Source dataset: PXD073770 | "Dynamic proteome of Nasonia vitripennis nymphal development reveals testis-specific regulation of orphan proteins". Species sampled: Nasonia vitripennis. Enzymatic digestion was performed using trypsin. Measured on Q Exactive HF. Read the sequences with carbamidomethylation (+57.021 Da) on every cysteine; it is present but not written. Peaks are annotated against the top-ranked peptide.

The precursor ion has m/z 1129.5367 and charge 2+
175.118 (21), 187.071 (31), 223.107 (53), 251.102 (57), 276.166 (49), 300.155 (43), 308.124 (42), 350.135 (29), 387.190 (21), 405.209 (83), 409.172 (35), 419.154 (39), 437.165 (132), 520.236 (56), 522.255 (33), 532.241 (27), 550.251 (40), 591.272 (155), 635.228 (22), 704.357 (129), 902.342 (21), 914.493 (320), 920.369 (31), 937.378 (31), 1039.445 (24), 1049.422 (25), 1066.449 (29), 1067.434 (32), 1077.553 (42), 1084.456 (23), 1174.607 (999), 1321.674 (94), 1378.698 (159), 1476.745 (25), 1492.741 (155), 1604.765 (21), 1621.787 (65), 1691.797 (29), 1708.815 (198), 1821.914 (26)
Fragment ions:
* 175.118 = y1
* 187.071 = internal GE
* 223.107 = a2
* 251.102 = b2
* 276.166 = y2
* 300.155 = internal GEI
* 308.124 = b3
* 350.135 = internal YGE
* 387.190 = internal GEIS
* 405.209 = y3
* 409.172 = a4
* 419.154 = b4-H2O
* 437.165 = b4
* 520.236 = y4
* 522.255 = a5
* 532.241 = b5-H2O
* 550.251 = b5
* 591.272 = y5
* 704.357 = y6
* 914.493 = y8
* 920.369 = b9-NH3
* 1066.449 = b10-H2O
* 1067.434 = b10-NH3
* 1077.553 = y9
* 1084.456 = b10
* 1174.607 = y10
* 1321.674 = y11
* 1378.698 = y12
* 1492.741 = y13
* 1604.765 = y14-NH3
* 1621.787 = y14
* 1691.797 = y15-NH3
* 1708.815 = y15
* 1821.914 = y16
Leading candidate: SYGEISENGFPYPIIADETR
Estimated confidence: 0.99
Also possible: nothing close
Modified residues: none
Elemental formula: C101H148N24O35
Precursor error: +2.2 ppm
Bonds covered: 17 of 19
Protein: 1-Cys peroxiredoxin (100117827, A0A7M7H1T5)
Residues: 85-104
Observed mass: 2257.059 Da